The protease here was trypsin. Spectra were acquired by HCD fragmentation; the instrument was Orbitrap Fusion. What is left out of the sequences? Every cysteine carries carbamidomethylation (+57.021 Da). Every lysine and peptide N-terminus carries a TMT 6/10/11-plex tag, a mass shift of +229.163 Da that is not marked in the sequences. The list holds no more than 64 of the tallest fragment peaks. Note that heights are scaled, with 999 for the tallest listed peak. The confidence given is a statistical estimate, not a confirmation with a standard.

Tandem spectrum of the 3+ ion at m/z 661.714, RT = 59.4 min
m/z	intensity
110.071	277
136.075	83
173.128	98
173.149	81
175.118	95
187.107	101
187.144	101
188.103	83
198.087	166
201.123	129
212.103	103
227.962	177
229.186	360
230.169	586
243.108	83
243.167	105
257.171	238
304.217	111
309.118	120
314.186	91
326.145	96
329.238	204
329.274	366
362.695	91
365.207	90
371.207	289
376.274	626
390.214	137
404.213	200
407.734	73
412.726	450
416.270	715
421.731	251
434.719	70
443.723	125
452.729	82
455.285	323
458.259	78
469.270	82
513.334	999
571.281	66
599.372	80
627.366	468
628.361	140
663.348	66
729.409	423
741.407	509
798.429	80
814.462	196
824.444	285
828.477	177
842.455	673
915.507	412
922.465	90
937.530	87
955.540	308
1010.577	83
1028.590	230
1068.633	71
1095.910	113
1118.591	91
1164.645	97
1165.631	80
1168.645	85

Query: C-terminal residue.
The residue is lysine (K).

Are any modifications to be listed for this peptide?
No modification to report.

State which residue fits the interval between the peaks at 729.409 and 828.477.
It works out to 99.068, which fits valine (V) (residue mass 99.068).

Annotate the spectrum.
[(376.27, "y1 +K"), (513.33, "y2 +H"), (257.17, "y2^2+"), (628.36, "y3 +D"), (729.41, "y4 +T"), (365.21, "y4^2+"), (828.48, "y5 +V"), (915.51, "y6 +S"), (458.26, "y6^2+"), (1028.59, "y7 +I"), (329.24, "b1 +V"), (416.27, "b2 +S"), (627.37, "b4 +PN"), (741.41, "b5 +N"), (842.46, "b6 +T"), (955.54, "b7 +I"), (1068.63, "b8 +I"), (1010.58, "y7-H2O"), (824.44, "b6-H2O"), (937.53, "b7-H2O"), (599.37, "a4"), (814.46, "a6"), (173.13, "int. IS-CO"), (187.11, "int. SV"), (201.12, "int. IS"), (212.10, "int. PN"), (326.15, "int. PNN"), (110.07, "immonium H"), (230.17, "intact tag")]

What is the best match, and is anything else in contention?
VSPNNTIISVTDHK
ID confidence: 0.99

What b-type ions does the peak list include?
b1, b2, b4, b5, b6, b7 and b8.

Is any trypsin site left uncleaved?
No, none.

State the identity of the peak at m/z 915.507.
Assignment for m/z 915.507: y6, i.e. the last 6 residues (SVTDHK), charge 1+.